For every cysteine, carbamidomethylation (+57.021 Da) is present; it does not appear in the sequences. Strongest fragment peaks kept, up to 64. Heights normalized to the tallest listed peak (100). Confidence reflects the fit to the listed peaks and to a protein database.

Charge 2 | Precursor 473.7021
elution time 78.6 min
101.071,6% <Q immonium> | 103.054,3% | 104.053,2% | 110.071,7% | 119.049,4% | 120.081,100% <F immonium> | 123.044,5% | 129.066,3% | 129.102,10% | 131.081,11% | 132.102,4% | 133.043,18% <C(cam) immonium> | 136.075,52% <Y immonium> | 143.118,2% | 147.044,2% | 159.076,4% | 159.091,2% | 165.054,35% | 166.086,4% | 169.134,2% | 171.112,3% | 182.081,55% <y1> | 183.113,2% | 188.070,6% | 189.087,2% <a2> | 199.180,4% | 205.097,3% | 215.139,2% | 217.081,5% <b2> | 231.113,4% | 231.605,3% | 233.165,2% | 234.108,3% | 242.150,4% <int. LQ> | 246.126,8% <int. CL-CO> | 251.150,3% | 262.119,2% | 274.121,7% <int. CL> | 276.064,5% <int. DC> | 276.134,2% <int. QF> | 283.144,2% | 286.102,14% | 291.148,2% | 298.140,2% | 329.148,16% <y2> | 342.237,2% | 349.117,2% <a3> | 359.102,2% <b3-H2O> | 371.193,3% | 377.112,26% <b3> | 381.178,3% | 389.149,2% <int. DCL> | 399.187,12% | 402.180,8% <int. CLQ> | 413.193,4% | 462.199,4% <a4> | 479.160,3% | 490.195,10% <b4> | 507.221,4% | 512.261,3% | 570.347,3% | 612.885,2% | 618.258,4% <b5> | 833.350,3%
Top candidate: TDCLQFY
Assignment confidence: 0.99
Precursor error: -0.6 ppm
Bonds covered: 5 of 6
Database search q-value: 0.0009
From protein: Reticulon-1 (RTN1, Q16799)
Order taken from the database: T1-D2

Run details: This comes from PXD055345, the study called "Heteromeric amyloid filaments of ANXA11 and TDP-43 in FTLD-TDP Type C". The sample was obtained from Homo sapiens. Sarkosyl-insoluble filaments were extracted from cortex of individuals with FTLD-TDP Type C and analysed by chymotryptic peptide mass spectrometry. The aim was to identify the proteins that make up the filaments, including ANXA11 together with TDP-43. Runs are STAGE-tip peptide fractions from two individuals. Peptides were generated by digestion with chymotrypsin. The instrument in this experiment was Q Exactive Plus; ions were fragmented by HCD.